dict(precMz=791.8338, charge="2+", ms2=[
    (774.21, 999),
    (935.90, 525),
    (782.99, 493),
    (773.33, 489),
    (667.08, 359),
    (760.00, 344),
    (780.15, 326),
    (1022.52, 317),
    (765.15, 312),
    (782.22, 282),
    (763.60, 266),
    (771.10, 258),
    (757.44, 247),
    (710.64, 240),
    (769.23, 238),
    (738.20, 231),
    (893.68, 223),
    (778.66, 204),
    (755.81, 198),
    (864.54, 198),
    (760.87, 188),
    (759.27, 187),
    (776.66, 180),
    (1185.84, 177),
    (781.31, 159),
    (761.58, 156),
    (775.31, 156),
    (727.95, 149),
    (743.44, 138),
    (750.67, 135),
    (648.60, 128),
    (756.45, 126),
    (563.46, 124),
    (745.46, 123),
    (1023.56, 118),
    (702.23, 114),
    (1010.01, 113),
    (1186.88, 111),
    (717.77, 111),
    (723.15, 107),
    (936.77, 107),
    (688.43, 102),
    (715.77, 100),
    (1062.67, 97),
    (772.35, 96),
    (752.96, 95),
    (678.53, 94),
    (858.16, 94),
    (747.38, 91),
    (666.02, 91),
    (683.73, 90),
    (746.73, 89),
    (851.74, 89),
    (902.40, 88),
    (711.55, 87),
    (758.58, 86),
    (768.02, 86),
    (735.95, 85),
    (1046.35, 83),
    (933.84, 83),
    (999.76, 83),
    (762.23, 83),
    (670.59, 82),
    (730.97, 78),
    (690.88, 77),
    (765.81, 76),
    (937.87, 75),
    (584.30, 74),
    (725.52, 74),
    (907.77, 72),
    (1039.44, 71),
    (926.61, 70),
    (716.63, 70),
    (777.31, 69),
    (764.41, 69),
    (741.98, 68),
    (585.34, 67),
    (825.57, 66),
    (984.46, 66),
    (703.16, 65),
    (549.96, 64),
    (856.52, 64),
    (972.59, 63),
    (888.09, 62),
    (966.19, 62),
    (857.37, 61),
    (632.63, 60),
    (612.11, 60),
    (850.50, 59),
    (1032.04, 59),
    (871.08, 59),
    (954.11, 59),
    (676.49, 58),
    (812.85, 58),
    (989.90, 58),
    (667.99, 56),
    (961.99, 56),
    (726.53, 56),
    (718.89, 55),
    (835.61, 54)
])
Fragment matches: y5 563.46, y6 +L 676.49, y7 +S 763.60, y8 +T 864.54, y9 +A 935.90, y10 +S 1022.52, y11 +Y 1185.84, y12^2 +M(ox) 667.08, y13^2 +S 710.64, b5 648.60, p-H2O^2 782.99, y7 M+1 764.41, y9 M+1 936.77, y10 M+1 1023.56, y11 M+1 1186.88
Candidates, best first:
1. YSM(ox)YSATSLDEGDK (very high)
PTMs: oxidation on M3
Molecular formula: C66H99N15O28S
Precursor error: +1.6 ppm
Intensity explained: 23%
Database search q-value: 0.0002
Measured neutral mass: 1581.653 Da
Residues whose order the peaks leave open: D10-K14

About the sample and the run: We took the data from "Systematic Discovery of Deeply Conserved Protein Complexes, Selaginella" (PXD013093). Taxon: Selaginella moellendorffii. Experimental condition: run type: fraction series; material: green tissue; extract: native protein extract, size exclusion chromatography; fraction: SEC fraction 05. Cleaved with trypsin. The mass spectrometer used for acquisition was Orbitrap Fusion Lumos. Expect fragment mass errors of up to 0.5 m/z.